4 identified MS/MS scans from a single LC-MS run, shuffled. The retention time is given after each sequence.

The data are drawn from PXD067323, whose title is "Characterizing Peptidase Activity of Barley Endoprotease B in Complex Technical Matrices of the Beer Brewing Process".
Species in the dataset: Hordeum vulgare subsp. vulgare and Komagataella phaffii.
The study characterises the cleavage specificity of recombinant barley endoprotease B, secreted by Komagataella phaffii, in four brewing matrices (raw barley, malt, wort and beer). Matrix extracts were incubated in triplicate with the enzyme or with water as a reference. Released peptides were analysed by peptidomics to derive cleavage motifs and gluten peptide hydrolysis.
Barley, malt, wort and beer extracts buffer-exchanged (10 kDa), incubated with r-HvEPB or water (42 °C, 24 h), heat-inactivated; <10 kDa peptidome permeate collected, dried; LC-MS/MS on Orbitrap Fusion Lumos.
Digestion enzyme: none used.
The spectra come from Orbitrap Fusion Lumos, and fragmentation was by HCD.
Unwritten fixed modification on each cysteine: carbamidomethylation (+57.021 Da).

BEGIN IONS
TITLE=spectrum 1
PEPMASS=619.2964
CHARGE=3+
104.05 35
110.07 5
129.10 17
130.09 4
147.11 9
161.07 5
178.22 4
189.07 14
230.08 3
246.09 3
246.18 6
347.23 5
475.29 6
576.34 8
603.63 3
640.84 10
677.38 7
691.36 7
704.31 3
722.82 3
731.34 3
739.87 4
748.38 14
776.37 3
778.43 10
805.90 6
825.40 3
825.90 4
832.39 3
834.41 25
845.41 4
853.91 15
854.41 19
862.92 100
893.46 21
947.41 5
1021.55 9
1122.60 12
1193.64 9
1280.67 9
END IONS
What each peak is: 147.11 y1 | 246.18 y2 | 347.23 y3 | 475.29 y5 | 576.34 y6 | 677.38 y7 | 778.43 y8 | 893.46 y9 | 1021.55 y10 | 1122.60 y11 | 1193.64 y12 | 1280.67 y13 | 640.84 y13²⁺ | 691.36 y14²⁺ | 748.38 y15²⁺ | 805.90 y16²⁺ | 834.41 y17²⁺ | 862.92 y18²⁺ | 189.07 b2 | 246.09 b3 | 129.10 y1-H2O | 130.09 y1-NH3 | 739.87 y15-NH3²⁺ | 825.40 y17-H2O²⁺ | 825.90 y17-NH3²⁺ | 853.91 y18-H2O²⁺ | 854.41 y18-NH3²⁺ | 161.07 a2 | 230.08 int(DN) | 104.05 immonium M
Hits:
* MGGDNTSATKDTTTGATVK | confident, 99%
Eluted at 25.4 min

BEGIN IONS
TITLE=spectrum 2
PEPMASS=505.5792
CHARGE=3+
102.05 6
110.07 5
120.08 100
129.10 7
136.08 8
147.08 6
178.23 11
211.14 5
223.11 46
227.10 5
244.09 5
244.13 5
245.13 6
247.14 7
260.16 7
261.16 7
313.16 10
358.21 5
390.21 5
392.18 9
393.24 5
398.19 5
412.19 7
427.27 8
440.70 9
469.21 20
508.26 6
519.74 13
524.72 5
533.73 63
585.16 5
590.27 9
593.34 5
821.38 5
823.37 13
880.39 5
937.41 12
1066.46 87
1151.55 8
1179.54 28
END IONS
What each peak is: 223.11 y2 | 393.24 b3 | 508.26 b4 | 823.37 b7 | 412.19 b7²⁺ | 880.39 b8 | 440.70 b8²⁺ | 937.41 b9 | 469.21 b9²⁺ | 1066.46 b10 | 533.73 b10²⁺ | 1179.54 b11 | 590.27 b11²⁺ | 524.72 b10-H2O²⁺ | 1151.55 a11 | 244.09 int(GEG) | 261.16 int(IF) | 102.05 immonium E | 110.07 immonium H | 120.08 immonium F
Hits:
* RHVDEGEGGEIIFG | confident, 99%
Eluted at 44.1 min

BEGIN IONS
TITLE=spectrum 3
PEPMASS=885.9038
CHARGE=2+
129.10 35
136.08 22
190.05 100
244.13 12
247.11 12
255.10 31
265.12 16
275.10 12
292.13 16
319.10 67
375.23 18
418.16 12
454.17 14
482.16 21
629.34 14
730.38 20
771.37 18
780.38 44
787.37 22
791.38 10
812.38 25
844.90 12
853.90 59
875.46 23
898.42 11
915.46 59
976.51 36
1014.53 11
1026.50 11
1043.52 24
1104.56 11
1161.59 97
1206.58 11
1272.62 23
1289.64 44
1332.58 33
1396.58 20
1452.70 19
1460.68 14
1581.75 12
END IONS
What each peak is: 375.23 y3 | 875.46 y8 | 976.51 y9 | 1104.56 y10 | 1161.59 y11 | 1289.64 y12 | 1452.70 y13 | 1581.75 y14 | 791.38 y14²⁺ | 190.05 b1 | 319.10 b2 | 482.16 b3 | 1396.58 b12 | 812.38 b14²⁺ | 1272.62 y12-NH3 | 255.10 b2-CH4SO | 418.16 b3-CH4SO | 1332.58 b12-CH4SO | 1460.68 b13-CH4SO | 454.17 a3 | 853.90 parent-CH4SO²⁺ | 244.13 int(DK) | 292.13 int(YQ) | 136.08 immonium Y
Hits:
* [Acetyl]-M[Oxidation]EYQGQTGRATDKVE | confident, 99%
Eluted at 30.7 min

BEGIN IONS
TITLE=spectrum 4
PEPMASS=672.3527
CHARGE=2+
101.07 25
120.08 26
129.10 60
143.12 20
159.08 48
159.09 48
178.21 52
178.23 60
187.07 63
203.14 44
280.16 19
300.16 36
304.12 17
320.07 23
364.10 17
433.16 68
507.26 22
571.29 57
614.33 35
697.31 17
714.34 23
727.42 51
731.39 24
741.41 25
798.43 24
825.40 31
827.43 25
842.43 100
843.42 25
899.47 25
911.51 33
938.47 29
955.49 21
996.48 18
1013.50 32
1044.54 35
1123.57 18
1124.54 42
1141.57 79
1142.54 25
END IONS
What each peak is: 203.14 y2 | 1044.54 y9 | 187.07 b2 | 300.16 b3 | 614.33 b5 | 727.42 b6 | 842.43 b7 | 899.47 b8 | 1013.50 b9 | 507.26 b9²⁺ | 1141.57 b10 | 571.29 b10²⁺ | 996.48 b9-NH3 | 1123.57 b10-H2O | 1124.54 b10-NH3 | 159.08 a2 | 101.07 immonium Q | 159.09 immonium W
Hits:
* DAIKWLDGNQLA | confident, 99%
Eluted at 55.9 min